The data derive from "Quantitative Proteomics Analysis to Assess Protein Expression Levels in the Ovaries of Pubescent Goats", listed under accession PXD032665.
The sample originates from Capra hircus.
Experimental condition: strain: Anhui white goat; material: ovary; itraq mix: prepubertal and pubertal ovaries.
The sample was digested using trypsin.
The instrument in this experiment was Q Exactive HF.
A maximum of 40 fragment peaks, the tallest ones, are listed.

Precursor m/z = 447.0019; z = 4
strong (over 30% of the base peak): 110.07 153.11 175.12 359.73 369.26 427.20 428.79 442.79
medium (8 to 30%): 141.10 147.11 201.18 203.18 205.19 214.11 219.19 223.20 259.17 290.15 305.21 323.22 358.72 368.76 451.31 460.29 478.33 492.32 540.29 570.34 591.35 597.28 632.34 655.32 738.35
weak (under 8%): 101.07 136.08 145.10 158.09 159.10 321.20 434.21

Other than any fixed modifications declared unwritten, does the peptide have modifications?
Yes; an iTRAQ 8-plex tag on the N-terminus, an iTRAQ 8-plex tag on K1 and oxidation on M4.

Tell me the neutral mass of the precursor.
1783.978 Da, found by subtracting 1.00728 from the m/z and multiplying the difference by 4.

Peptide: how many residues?
A total of 9 residues.

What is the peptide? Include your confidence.
#1 [+304.2054]-K[+304.2054]FVM[+15.9949]DIHDR (high, 99%)

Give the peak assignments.
369.26 -> b1 2+ | 175.12 -> y1 | 442.79 -> b2 2+ | 110.07 -> Imm-H | 427.20 -> y3 | 214.11 -> y3 2+ | 540.29 -> y4 | 290.15 -> y2 | 655.32 -> y5 | 492.32 -> b3 2+ | 738.35 -> y6-CH4SO | 158.09 -> y1-NH3

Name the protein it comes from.
Inter-alpha-trypsin inhibitor heavy chain H3 (ITIH3, A0A452FZW8), residues 348 to 356 (other genes whose proteins hold it: 10).

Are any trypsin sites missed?
Yes, 1; the enzyme did not cut after K1.

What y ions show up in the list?
y1, y2, y3, y4 and y5.